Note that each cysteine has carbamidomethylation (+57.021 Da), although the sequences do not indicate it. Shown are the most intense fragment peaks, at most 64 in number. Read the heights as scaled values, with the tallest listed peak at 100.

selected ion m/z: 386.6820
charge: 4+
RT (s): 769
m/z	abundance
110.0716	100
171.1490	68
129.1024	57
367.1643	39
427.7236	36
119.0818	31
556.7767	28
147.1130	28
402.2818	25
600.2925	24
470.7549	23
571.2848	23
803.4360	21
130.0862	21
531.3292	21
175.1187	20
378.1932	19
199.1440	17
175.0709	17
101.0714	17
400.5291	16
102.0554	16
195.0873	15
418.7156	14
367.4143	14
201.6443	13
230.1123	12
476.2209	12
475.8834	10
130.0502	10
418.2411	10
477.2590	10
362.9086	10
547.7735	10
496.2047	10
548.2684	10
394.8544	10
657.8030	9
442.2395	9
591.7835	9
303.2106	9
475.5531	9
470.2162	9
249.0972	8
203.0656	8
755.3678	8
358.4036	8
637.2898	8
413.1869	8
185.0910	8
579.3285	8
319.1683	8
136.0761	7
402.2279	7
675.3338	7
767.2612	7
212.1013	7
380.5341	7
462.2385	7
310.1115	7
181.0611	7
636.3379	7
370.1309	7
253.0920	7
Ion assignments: {"y1 +K": 147.1130, "y2 +R": 303.2106, "y3 +V": 402.2818, "y3 2+": 201.6443, "y4 +E": 531.3292, "y7 +GSQ": 803.4360, "y7 2+": 402.2279, "y8 2+ +H": 470.7549, "y10 2+ +GD": 556.7767, "y11 2+ +S": 600.2925, "y11 3+": 400.5291, "y12 2+ +D": 657.8030, "b2 +TQ": 230.1123, "y1-H2O": 129.1024, "y1-NH3": 130.0862, "y8-NH3 2+": 462.2385, "y10-H2O 2+": 547.7735, "y10-NH3 2+": 548.2684, "y11-NH3 2+": 591.7835, "b2-H2O": 212.1013, "int(GDH)": 310.1115, "imm Q": 101.0714, "imm E": 102.0554, "imm H": 110.0716}
Call: TQDSGDHGSQEVRK (prob. 99%)
Modified residues: none | Calculated mass: 1542.7023 Da | Precursor mass error: -2.2 ppm | Protein match: Ladinin-1 (Lad1, P57016) | Precursor neutral mass: 1542.699 Da

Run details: Organism: Mus musculus. Enzymatic digestion was performed using trypsin.